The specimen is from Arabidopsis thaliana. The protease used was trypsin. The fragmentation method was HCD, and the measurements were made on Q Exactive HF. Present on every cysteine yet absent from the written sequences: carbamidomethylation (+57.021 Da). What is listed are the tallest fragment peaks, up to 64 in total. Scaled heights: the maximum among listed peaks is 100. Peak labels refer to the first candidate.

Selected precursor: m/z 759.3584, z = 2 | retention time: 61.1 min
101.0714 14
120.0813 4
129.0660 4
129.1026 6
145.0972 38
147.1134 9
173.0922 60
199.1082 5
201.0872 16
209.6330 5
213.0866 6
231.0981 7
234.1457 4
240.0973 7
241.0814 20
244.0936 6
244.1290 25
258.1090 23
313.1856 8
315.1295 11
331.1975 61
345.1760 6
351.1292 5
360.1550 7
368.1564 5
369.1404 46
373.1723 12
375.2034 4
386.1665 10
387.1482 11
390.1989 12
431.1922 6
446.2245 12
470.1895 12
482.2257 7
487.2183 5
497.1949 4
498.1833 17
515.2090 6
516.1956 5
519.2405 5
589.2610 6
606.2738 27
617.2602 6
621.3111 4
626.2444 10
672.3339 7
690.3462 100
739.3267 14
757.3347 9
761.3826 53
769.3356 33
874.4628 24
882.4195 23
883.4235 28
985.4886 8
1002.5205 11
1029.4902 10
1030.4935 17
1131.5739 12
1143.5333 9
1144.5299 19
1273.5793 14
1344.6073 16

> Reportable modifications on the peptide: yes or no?
None to report.

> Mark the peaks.
imm. Q (101.0714); imm. F (120.0813); y1-H2O (129.1026); y1 (147.1134); int(DP) (213.0866); a2 (231.0981); y2 (234.1457); int(EQ-H2O) (240.0973); b2-H2O (241.0814); int(EQ) (258.1090); y3-H2O (313.1856); y3 (331.1975); int(PFD) (360.1550); int(QEQ-H2O) (368.1564); b3-H2O (369.1404); int(QEQ) (386.1665); b3 (387.1482); int(APFD) (431.1922); y4 (446.2245); b4-H2O (498.1833); int(EQEQ) (515.2090); b4 (516.1956); y11-H2O²⁺ (621.3111); b5-H2O (626.2444); y6-H2O (672.3339); y6 (690.3462); b6-H2O (739.3267); b6 (757.3347); y7 (761.3826); y8 (874.4628); y9-NH3 (985.4886); y9 (1002.5205); y10 (1131.5739)

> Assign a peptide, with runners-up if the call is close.
EEQEQLAPFDPSK
Confidence: 0.98
Other candidates: none found